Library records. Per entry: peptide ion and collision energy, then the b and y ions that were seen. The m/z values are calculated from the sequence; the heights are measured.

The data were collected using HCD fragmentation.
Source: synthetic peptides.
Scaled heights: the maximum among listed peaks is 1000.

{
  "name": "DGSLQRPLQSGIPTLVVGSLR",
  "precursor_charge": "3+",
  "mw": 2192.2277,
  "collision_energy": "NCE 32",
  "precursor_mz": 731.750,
  "MZ": [1252.664, 1198.715, 1139.580, 995.527, 941.578, 911.039, 867.468, 844.525, 743.477, 657.331, 630.393, 626.836, 570.294, 541.783, 531.325, 498.267, 471.293, 432.257, 375.235, 260.088, 175.119, 173.056],
  "int": [338, 22, 295, 55, 1000, 64, 57, 137, 209, 68, 206, 28, 53, 25, 211, 37, 252, 140, 28, 60, 42, 19],
  "label": ["b12", "y12", "b11", "b9", "y9", "y17^2", "b8", "y8", "y7", "b6", "y6", "b12^2", "b11^2", "b10^2", "y5", "b9^2", "y9^2", "y4", "y3", "b3", "y1", "b2"]
}

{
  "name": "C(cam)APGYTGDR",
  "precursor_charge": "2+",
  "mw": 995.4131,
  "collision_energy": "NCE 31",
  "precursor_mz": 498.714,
  "MZ": [836.390, 765.353, 668.300, 611.278, 448.215, 418.698, 383.180, 347.167, 329.128, 290.146, 232.075, 175.119],
  "int": [17, 1000, 266, 98, 96, 10, 547, 28, 21, 16, 201, 110],
  "label": ["y8", "y7", "y6", "y5", "y4", "y8^2", "y7^2", "y3", "b3", "y2", "b2", "y1"]
}

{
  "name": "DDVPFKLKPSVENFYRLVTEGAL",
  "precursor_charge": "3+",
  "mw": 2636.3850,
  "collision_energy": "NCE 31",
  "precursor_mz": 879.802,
  "MZ": [1282.679, 1253.652, 1218.134, 1189.623, 1154.639, 1127.609, 1125.102, 1074.578, 1025.044, 1021.568, 968.531, 968.502, 943.525, 858.504, 564.308, 490.251, 427.182, 389.203, 330.130, 260.160, 231.061, 203.139, 132.102],
  "int": [124, 433, 603, 198, 472, 116, 208, 594, 259, 135, 174, 174, 172, 176, 132, 186, 81, 65, 195, 162, 694, 433, 1000],
  "label": ["y11", "b22^2", "b21^2", "b20^2", "y20^2", "b10", "b19^2", "b18^2", "b17^2", "y9", "y17^2", "b16^2", "b8", "y8", "b10^2", "y5", "b4", "y4", "b3", "y3", "b2", "y2", "y1"]
}